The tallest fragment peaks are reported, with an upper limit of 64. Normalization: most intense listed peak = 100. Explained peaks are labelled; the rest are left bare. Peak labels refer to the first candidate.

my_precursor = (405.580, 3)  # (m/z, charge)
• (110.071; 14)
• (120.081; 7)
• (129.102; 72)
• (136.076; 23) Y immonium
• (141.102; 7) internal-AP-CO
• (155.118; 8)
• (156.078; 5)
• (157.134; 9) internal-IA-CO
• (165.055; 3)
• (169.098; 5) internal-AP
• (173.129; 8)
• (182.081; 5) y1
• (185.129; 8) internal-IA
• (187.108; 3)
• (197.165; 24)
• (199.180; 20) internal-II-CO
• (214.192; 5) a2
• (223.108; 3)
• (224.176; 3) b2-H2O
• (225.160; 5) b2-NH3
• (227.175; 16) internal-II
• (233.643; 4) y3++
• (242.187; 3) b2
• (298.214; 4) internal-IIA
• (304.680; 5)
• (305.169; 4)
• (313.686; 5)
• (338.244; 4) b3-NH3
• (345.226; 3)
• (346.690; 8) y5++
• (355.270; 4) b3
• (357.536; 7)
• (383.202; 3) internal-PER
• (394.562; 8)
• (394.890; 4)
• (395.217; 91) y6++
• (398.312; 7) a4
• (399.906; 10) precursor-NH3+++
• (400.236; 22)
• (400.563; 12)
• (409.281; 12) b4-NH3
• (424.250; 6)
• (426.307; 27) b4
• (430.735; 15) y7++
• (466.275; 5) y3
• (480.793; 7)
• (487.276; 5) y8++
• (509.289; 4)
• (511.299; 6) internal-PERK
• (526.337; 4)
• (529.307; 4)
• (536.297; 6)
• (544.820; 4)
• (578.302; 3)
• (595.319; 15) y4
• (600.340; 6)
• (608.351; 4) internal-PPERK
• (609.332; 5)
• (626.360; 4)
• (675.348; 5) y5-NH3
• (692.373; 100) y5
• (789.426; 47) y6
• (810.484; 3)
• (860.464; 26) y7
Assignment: KIIAPPERKY
How sure: 0.99
Modified residues: none | Chemical formula: C57H95N15O14 | Calculated monoisotopic mass: 1213.7183 Da | Explained intensity: 66% | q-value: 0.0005 | Precursor neutral mass: 1213.718 Da

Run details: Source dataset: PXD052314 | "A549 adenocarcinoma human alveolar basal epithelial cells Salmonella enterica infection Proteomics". The study covers Escherichia coli and Homo sapiens. Experimental condition: strain: A549; material: cells. Digestion: none; peptides measured without protease treatment. Spectra were recorded on Orbitrap Exploris 480 using HCD fragmentation.